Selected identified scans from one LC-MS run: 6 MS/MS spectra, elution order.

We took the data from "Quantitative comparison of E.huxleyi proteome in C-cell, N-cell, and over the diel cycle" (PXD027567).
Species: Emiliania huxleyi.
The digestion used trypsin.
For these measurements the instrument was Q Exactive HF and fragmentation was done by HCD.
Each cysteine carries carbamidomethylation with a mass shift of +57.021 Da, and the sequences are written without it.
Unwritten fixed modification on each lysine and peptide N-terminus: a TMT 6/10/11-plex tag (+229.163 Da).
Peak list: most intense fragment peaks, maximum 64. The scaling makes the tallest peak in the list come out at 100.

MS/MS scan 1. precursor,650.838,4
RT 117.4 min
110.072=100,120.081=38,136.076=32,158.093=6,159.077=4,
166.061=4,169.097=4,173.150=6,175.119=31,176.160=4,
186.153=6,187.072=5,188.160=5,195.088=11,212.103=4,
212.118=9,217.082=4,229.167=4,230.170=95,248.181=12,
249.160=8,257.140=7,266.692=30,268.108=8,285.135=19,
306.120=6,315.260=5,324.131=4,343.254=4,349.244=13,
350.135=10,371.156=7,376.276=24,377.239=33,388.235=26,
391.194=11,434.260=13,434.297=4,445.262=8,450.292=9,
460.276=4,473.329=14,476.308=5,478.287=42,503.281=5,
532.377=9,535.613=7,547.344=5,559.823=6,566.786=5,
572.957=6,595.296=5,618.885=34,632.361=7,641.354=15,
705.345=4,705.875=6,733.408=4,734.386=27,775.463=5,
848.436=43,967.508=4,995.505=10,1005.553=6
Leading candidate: FTPGTDFHGEYITEGGEKR picked at isotope +1
Match confidence: 99%
Modified residues: only the fixed ones
Marked peaks: 110.07 is immonium H | 230.17 is intact tag | 848.44 is b6 | 478.29 is b2 | 120.08 is immonium F | 377.24 is b1 | 136.08 is immonium Y | 175.12 is y1 | 266.69 is y2++ | 734.39 is y11++ | 388.24 is y5++ | 285.14 is internal-FH | 641.35 is y9++ | 349.24 is a1 | 195.09 is internal-HG | 350.14 is internal-GEY | 995.51 is b7 | 532.38 is y2 | 450.29 is a2 | 257.14 is internal-FH-CO | 371.16 is internal-PGTD | 535.61 is y12+++ | 632.36 is b4 | 1005.55 is y7 | 705.88 is y10++ | 158.09 is y1-NH3 | 559.82 is y8++ | 306.12 is internal-HGE-H2O | 566.79 is b8++ | 187.07 is internal-GE | 595.30 is b9++ | 775.46 is y5 | 547.34 is a3 | 503.28 is y7++ | 967.51 is a7 | 324.13 is internal-HGE | 460.28 is b2-H2O | 217.08 is internal-TD | 159.08 is internal-GT | 733.41 is b5

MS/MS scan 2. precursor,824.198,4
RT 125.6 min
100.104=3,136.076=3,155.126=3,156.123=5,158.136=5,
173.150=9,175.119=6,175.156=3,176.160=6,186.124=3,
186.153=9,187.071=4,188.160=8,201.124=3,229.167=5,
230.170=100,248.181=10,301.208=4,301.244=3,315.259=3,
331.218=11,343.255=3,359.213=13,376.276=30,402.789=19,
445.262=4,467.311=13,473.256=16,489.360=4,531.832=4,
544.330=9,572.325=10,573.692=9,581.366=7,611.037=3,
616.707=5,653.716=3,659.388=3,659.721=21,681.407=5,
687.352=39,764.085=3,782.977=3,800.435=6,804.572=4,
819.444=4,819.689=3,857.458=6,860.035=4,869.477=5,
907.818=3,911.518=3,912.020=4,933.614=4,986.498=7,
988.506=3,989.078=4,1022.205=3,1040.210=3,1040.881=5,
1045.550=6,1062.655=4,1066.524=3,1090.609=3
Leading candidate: ENVDLGEQSDEEKAEVEEAKK picked at isotope +1
Match confidence: 99%
Modified residues: only the fixed ones
Marked peaks: 230.17 is intact tag | 687.35 is b4 | 376.28 is y1 | 659.72 is y11+++ | 402.79 is y3++ | 473.26 is b2 | 467.31 is y4++ | 359.21 is b1 | 331.22 is a1 | 572.33 is b3 | 544.33 is a3 | 573.69 is y9+++ | 581.37 is y6++ | 986.50 is b7 | 800.44 is b5 | 857.46 is b6 | 616.71 is y10+++ | 681.41 is y8++ | 869.48 is y17+++ | 819.44 is precursor-H2O++++ | 989.08 is y11++ | 933.61 is y4 | 804.57 is y3 | 445.26 is a2 | 1062.66 is y5 | 860.04 is y9++ | 531.83 is y5++ | 187.07 is internal-GE | 1066.52 is b15++ | 819.69 is precursor-NH3++++ | 907.82 is y18+++

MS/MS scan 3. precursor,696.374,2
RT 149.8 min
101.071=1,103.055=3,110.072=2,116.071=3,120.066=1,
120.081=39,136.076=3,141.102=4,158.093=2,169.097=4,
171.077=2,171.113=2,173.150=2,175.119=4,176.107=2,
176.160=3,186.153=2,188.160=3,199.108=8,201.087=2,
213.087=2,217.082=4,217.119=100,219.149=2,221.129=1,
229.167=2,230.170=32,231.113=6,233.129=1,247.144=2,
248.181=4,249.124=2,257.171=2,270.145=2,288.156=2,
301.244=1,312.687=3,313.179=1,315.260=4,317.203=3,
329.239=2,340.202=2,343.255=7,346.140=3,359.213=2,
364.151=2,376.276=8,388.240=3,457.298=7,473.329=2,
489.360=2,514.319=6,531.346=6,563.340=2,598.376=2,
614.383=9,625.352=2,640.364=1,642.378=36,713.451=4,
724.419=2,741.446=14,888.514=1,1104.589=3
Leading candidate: LNGQVFTDAPT
Match confidence: 99%
Modified residues: only the fixed ones
Marked peaks: 217.12 is y2 | 120.08 is immonium F | 642.38 is b4 | 230.17 is intact tag | 741.45 is b5 | 614.38 is a4 | 199.11 is y2-H2O | 343.26 is b1 | 457.30 is b2 | 231.11 is internal-FT-H2O | 514.32 is b3 | 315.26 is a1 | 169.10 is internal-AP | 141.10 is internal-AP-CO | 713.45 is a5 | 217.08 is internal-TD | 1104.59 is b8 | 346.14 is internal-FTD-H2O | 249.12 is internal-FT | 288.16 is y3 | 219.15 is internal-VF-CO | 625.35 is b4-NH3 | 724.42 is b5-NH3 | 364.15 is internal-FTD | 270.15 is y3-H2O | 247.14 is internal-VF | 888.51 is b6 | 120.07 is y1 | 221.13 is internal-FT-CO | 101.07 is immonium Q

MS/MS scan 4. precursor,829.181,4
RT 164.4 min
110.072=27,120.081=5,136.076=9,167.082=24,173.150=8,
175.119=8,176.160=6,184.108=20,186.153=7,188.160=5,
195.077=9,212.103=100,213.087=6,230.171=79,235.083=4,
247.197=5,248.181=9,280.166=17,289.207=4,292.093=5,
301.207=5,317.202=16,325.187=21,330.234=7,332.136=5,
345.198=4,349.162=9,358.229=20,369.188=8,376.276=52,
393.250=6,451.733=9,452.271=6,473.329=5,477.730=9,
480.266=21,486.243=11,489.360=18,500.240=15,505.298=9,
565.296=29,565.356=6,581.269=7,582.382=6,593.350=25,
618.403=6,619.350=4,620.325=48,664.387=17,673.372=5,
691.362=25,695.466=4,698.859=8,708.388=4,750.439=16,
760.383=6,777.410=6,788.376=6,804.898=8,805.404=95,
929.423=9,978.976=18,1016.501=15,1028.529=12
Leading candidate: QFDANPNLLIPNHPDRPDYDTCIK picked at isotope +2
Match confidence: 99%
Modified residues: only the fixed ones
Marked peaks: 212.10 is internal-NP | 805.40 is b5 | 230.17 is intact tag | 376.28 is y1 | 620.33 is b3 | 110.07 is immonium H | 691.36 is b4 | 325.19 is internal-PNL | 358.23 is b1 | 184.11 is internal-NP-CO | 978.98 is y14++ | 489.36 is y2 | 750.44 is y4 | 1016.50 is b7 | 1028.53 is y6 | 136.08 is immonium Y | 505.30 is b2 | 349.16 is internal-PNH | 698.86 is y9++ | 804.90 is y11++ | 369.19 is internal-PDR | 330.23 is a1 | 581.27 is internal-PDRPD | 213.09 is internal-PD | 788.38 is b5-NH3 | 777.41 is a5 | 120.08 is immonium F

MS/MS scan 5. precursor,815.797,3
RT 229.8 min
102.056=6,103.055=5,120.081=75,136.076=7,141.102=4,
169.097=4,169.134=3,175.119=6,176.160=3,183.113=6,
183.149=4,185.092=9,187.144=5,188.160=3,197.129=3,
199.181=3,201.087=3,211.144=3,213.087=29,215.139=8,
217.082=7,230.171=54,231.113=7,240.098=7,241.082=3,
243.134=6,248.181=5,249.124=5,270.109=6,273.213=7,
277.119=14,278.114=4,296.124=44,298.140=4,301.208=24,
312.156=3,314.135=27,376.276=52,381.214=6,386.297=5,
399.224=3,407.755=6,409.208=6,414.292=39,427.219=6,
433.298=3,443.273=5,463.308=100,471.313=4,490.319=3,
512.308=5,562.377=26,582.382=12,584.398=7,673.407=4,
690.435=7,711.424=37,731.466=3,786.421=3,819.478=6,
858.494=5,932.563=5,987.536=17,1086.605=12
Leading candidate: ALPAEFEVPDTLLEQVSK picked at isotope +1
Match confidence: 99%
Modified residues: only the fixed ones
Marked peaks: 463.31 is y2 | 120.08 is immonium F | 230.17 is intact tag | 376.28 is y1 | 296.12 is internal-PDT-H2O | 414.29 is b2 | 711.42 is b5 | 213.09 is internal-PD | 314.14 is internal-PDT | 562.38 is y3 | 301.21 is b1 | 987.54 is b7 | 277.12 is internal-EF | 582.38 is b4 | 1086.61 is b8 | 185.09 is internal-PD-CO | 215.14 is internal-TL | 217.08 is internal-DT | 690.44 is y4 | 273.21 is a1 | 819.48 is y5 | 102.06 is immonium E | 427.22 is internal-PDTL | 243.13 is internal-LE | 932.56 is y6 | 858.49 is b6 | 386.30 is a2 | 249.12 is internal-EF-CO | 187.14 is internal-TL-CO | 673.41 is y4-NH3 | 298.14 is internal-PAE | 169.10 is internal-PA | 141.10 is internal-PA-CO | 183.15 is internal-LP-CO | 169.13 is internal-VP-CO | 312.16 is internal-VPD | 211.14 is internal-LP | 201.09 is internal-AE | 197.13 is internal-VP

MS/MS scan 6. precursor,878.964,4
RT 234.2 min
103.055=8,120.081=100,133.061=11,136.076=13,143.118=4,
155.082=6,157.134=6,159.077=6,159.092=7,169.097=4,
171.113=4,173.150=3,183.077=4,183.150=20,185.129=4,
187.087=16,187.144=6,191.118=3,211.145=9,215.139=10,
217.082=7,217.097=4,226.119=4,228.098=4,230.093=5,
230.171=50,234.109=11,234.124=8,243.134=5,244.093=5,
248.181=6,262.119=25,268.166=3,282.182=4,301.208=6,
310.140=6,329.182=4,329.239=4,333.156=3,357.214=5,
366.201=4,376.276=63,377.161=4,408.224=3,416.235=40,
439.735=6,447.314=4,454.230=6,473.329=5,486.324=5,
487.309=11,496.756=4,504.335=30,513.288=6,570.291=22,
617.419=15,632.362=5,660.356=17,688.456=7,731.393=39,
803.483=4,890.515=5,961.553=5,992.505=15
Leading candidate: ADPFAFNFSSAAGTPIAGDAVALEASDALQK picked at isotope +2
Match confidence: 90%
Modified residues: only the fixed ones
Marked peaks: 120.08 is immonium F | 376.28 is y1 | 230.17 is intact tag | 416.24 is b2 | 731.39 is b5 | 504.34 is y2 | 262.12 is internal-FN | 183.15 is internal-PI-CO | 660.36 is b4 | 992.51 is b7 | 617.42 is y3 | 487.31 is y2-NH3 | 215.14 is internal-LE-CO | 211.15 is internal-PI | 234.12 is internal-FN-CO | 688.46 is y4 | 157.13 is internal-IA-CO | 159.08 is internal-SA | 513.29 is b3 | 454.23 is internal-PIAGD | 301.21 is b1 | 961.55 is y7 | 486.32 is y2-H2O | 890.52 is y6 | 243.13 is internal-LE | 244.09 is internal-AGD | 632.36 is a4 | 282.18 is internal-PIA | 185.13 is internal-IA | 143.12 is internal-AV-CO | 803.48 is y5 | 171.11 is internal-AV | 333.16 is internal-AFN